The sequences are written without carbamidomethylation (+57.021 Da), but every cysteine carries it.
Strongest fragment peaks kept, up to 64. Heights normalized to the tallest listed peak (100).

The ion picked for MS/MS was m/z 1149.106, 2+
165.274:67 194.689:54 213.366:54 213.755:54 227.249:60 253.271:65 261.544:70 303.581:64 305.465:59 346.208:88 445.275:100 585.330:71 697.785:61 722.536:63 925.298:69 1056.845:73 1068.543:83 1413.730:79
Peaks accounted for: 346.208 is y3 | 445.275 is y4 | 1413.730 is y13 | 585.330 is b6
Potential peptides:
1) SKLNAALADVQNAQQNSVVAQK | 0.60
Neutral mass: 2296.197 Da

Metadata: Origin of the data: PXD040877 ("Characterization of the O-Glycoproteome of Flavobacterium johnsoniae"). The sample was obtained from Flavobacterium johnsoniae UW101. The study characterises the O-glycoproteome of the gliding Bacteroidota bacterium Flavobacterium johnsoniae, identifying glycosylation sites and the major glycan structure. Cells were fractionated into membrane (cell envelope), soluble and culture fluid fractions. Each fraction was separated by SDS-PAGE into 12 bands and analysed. Recorded for this sample: strain: UW101; material: soluble fraction; extract: SDS-PAGE gel bands, trypsin digest. Peptides were produced with trypsin as the protease. Note that the instrument was Orbitrap Fusion Lumos.